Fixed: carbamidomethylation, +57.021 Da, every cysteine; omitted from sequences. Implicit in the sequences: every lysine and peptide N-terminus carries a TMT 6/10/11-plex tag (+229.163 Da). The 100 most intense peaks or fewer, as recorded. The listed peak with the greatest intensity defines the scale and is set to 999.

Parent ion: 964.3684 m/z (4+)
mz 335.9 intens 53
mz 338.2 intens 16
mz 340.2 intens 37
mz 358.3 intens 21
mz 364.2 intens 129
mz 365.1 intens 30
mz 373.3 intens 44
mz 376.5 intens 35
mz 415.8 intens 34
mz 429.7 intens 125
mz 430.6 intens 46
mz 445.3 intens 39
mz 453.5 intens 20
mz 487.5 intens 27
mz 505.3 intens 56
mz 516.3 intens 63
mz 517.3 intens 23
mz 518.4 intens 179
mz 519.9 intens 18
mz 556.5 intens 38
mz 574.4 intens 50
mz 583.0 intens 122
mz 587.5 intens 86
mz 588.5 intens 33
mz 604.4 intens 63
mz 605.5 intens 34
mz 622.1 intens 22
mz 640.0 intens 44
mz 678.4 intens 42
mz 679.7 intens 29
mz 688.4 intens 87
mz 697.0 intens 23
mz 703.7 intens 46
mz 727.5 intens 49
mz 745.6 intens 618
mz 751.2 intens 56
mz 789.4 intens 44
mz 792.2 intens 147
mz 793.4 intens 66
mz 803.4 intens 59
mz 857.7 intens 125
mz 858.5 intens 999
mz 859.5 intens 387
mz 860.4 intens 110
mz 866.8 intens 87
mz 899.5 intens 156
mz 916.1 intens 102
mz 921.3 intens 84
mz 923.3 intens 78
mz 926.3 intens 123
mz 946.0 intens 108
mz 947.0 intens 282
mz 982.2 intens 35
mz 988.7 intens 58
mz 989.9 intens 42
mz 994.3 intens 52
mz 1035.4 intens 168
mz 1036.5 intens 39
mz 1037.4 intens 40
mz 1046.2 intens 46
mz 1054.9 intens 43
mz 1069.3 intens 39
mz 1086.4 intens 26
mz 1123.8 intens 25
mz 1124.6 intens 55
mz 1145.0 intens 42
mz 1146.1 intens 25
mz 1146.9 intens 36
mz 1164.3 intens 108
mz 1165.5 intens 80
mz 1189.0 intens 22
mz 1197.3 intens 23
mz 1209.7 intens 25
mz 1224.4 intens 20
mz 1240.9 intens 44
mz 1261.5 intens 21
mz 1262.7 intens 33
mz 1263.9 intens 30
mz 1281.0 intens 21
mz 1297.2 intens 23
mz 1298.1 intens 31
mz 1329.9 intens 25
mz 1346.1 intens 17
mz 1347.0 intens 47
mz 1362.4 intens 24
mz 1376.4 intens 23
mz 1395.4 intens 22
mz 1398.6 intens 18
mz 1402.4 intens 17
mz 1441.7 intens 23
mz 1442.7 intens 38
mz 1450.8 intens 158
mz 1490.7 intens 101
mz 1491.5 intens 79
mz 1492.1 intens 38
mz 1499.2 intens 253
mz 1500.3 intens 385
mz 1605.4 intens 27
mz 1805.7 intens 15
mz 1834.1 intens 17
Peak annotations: 678.4 -> y5, 792.2 -> y6 +N, 921.3 -> y7 +E, 1035.4 -> y8 +N, 1164.3 -> y9 +E, 583.0 -> y9^2+, 926.3 -> y15^2+, 1450.8 -> y23^2+, 1499.2 -> y24^2+ +P, 358.3 -> b2 +GA, 445.3 -> b3 +S, 516.3 -> b4 +A, 587.5 -> b5 +A, 688.4 -> b6 +T, 745.6 -> b7 +G, 858.5 -> b8 +I, 429.7 -> b8^2+, 946.0 -> b16^2+, 727.5 -> b7-H2O, 1297.2 -> b23-H3PO4^2+, 518.4 -> y4 or y8^2+, 517.3 -> b4 isotope, 588.5 -> b5 isotope, 859.5 -> b8 isotope, 1036.5 -> y8 isotope, 1165.5 -> y9 isotope
Match: GASAATGIPLES(+79.97)DEDS(+79.97)NDNDNDIENENCM(+15.99)HTN, 98%
PTMs: phosphorylation on S12, phosphorylation on S16 and oxidation on M29
Molecular formula: C141[13C]4H227N42[15N]O72P2S2
Calculated monoisotopic mass: 3853.4444 Da
Share of listed intensity explained: 52%
Cleavages seen: 15 of 31
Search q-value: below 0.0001
Stretches of unproven order: G1-A2, L10-S16, D18-I23, C28-N32

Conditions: The sample analysed here came from Homo sapiens. The sample: strain: ALL-5 primary acute lymphoblastic leukemia cells; material: cells (G1 phase, elutriated); health: acute lymphoblastic leukemia; medium: Iscove's Modified Dulbecco's Medium with supplements; extract: phosphopeptide enriched (TiO2 and Fe-NTA). Protease used: trypsin. Recorded on Orbitrap Fusion Lumos. Expect fragment mass errors of up to 0.5 m/z.